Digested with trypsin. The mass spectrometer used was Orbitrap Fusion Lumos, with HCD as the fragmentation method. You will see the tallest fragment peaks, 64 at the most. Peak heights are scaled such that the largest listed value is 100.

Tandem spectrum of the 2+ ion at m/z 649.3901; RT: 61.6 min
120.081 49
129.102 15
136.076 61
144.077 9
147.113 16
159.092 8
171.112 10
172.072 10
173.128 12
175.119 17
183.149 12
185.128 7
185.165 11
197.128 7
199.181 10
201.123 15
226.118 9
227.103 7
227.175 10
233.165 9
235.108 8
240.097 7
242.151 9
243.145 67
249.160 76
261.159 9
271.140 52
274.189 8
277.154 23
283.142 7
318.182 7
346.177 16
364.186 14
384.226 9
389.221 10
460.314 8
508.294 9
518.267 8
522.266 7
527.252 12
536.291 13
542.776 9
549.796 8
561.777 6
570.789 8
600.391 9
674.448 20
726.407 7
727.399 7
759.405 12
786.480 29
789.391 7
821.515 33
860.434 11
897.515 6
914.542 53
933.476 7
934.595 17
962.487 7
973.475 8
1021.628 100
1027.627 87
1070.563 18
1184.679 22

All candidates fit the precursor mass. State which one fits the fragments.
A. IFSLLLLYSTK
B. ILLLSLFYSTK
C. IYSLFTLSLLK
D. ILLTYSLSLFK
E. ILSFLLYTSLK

Result: C, IYSLFTLSLLK.

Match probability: 99%
Peak identities:
m/z 147.113: y1
m/z 460.314: y4
m/z 674.448: y6
m/z 821.515: y7
m/z 934.595: y8
m/z 1021.628: y9
m/z 277.154: b2
m/z 364.186: b3
m/z 129.102: y1-H2O
m/z 346.177: b3-H2O
m/z 249.160: a2
m/z 120.081: immonium F
m/z 136.076: immonium Y